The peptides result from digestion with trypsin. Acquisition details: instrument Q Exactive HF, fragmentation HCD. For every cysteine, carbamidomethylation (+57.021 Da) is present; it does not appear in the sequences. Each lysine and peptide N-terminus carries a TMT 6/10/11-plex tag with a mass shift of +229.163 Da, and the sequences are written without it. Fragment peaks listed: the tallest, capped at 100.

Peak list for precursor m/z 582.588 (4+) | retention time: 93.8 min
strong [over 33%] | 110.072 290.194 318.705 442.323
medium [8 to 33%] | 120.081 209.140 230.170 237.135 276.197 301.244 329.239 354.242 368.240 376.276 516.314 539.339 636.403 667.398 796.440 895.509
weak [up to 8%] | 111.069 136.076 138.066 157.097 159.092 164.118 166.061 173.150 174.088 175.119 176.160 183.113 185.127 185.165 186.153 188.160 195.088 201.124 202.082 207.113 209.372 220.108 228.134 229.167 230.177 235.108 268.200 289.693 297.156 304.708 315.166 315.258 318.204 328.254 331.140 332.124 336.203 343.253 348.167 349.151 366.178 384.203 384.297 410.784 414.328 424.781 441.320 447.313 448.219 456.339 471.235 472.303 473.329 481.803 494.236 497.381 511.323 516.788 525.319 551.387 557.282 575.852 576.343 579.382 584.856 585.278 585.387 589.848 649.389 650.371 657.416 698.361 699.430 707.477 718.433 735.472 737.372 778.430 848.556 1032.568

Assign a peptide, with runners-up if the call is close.
VIHGVINSFVHVEQYK
Assignment confidence: near certain, 99%

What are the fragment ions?
376.28 [y1+], 539.34 [y2+], 667.40 [y3+], 796.44 [y4+], 895.51 [y5+], 1032.57 [y6+], 516.79 [y6++], 329.24 [b1+], 442.32 [b2+], 579.38 [b3+], 290.19 [b3++], 636.40 [b4+], 318.71 [b4++], 735.47 [b5+], 368.24 [b5++], 848.56 [b6+], 424.78 [b6++], 481.80 [b7++], 525.32 [b8++], 649.39 [y3-H2O+], 650.37 [y3-NH3+], 778.43 [y4-H2O+], 516.31 [b8-H2O++], 589.85 [b9-H2O++], 301.24 [a1+], 414.33 [a2+], 551.39 [a3+], 707.48 [a5+], 157.10 [int GV], 174.09 [int NS-CO], 195.09 [int HG], 202.08 [int NS], 207.11 [int SF-CO], 209.14 [int VH-CO], 228.13 [int IN], 235.11 [int SF], 237.14 [int VH], 297.16 [int INS-H2O], 315.17 [int INS], 331.14 [int NSF-H2O], 336.20 [int VHV], 348.17 [int HVE-H2O], 349.15 [int NSF], 366.18 [int HVE], 384.20 [int FVH], 448.22 [int NSFV], 471.24 [int SFVH], 494.24 [int HVEQ], 110.07 [immonium H], 120.08 [immonium F], 136.08 [immonium Y], 230.17 [tag ion]

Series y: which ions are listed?
y1, y2, y3, y4, y5 and y6.

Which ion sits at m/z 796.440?
The ion y4+ accounts for m/z 796.440: the last 4 residues (EQYK), charge 1+.

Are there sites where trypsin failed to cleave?
None present.